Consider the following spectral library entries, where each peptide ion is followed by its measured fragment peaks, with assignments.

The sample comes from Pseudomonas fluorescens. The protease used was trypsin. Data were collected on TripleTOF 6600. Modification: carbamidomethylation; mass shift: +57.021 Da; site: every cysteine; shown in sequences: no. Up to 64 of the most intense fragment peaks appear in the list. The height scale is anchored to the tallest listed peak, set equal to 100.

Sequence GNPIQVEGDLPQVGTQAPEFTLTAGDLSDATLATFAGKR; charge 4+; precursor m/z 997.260
(86.10 3) imm L/I
(183.15 2)
(226.12 4) int. PQ
(227.11 2)
(240.13 2)
(269.13 2) b3
(325.19 2) int. NPI
(339.20 4) int. PIQ
(382.21 3) b4
(457.21 2)
(493.24 3) b5-NH3
(510.26 4) b5
(592.31 3) b6-NH3
(609.33 8) b6
(611.32 3) int. PQVGTQ
(642.31 1)
(679.39 5) y6
(682.35 5)
(721.35 4) b7-NH3
(738.38 6) b7
(739.36 5)
(750.43 9) y7
(762.38 2)
(797.42 2) y16++
(852.44 9)
(857.43 4)
(858.42 2)
(863.51 5) y8
(910.44 5) b9
(932.44 3)
(964.56 3) y9
(1005.51 2) b10-H2O
(1006.50 5) b10-NH3
(1023.51 18) b10
(1028.54 2) y20++
(1035.59 8) y10
(1077.56 3)
(1096.53 3)
(1150.62 4) y11
(1195.61 1)
(1220.62 2) y12-NH3
(1237.65 11) y12
(1248.62 5) b12
(1294.68 2)
(1321.67 1)
(1347.70 4) b13
(1350.73 7) y13
(1465.76 2) y14
(1522.79 19) y15
(1593.82 10) y16
(1694.88 2) y17
(1807.95 2) y18
(1909.01 3) y19
(1996.04 4)
(2282.17 100) y22
(2282.18 2)
(2353.21 20) y23
(2582.32 3) y25
(2602.35 6)
(2639.33 4) y26
(2738.38 2) y27
(2945.51 2) y29-H2O
(2963.51 6) y29
(2989.55 2)
ID confidence: 99%